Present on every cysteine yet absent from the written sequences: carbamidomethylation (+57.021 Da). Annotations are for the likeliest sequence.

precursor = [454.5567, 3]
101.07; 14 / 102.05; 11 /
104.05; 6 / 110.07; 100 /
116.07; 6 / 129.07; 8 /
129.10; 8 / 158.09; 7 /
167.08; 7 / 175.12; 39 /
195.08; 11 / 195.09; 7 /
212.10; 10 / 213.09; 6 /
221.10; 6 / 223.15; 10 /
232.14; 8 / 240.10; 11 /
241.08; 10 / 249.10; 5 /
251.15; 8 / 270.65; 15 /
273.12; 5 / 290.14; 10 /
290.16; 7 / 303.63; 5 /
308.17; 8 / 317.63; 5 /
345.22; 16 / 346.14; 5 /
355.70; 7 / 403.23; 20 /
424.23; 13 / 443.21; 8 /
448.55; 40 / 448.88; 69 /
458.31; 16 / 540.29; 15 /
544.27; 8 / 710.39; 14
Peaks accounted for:
175.12 → y1 +R
290.14 → y2 +D
403.23 → y3 +I
540.29 → y4 +H
270.65 → y4²⁺
710.39 → y6 +GL
355.70 → y6²⁺
424.23 → y7²⁺ +H
158.09 → y1-NH3
273.12 → y2-NH3
544.27 → y9-NH3²⁺
240.10 → b2-H2O
241.08 → b2-NH3
317.63 → b5-H2O²⁺
346.14 → b6-H2O²⁺
101.07 → a1
448.55 → precursor-H2O³⁺
448.88 → precursor-NH3³⁺
195.09 → internal-HG
223.15 → internal-LH-CO
251.15 → internal-LH
308.17 → internal-HGL
102.05 → E immonium
110.07 → H immonium
Assignment: QEQEHGLHIDR
Match probability: 99%
Mods: none | Calculated mass: 1360.6484 Da | Error: -0.1 ppm | Intensity explained: 77% | Backbone bonds with an ion: 6 of 10 | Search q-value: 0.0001 | Precursor neutral mass: 1360.648 Da | Residues the ladder does not order: Q1-E4, G6-L7

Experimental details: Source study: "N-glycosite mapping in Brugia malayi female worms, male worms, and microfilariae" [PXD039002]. Taxonomy: Brugia malayi. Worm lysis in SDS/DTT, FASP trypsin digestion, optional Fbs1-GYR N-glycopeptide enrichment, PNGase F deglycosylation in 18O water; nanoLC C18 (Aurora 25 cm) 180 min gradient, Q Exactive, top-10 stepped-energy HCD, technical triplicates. Sample conditions: material: whole worms; time: adult male; treatment: PNGase F deglycosylation in 18O water; extract: total tryptic peptides (no enrichment). Proteins were subjected to digestion with trypsin. Note that the instrument was Q Exactive.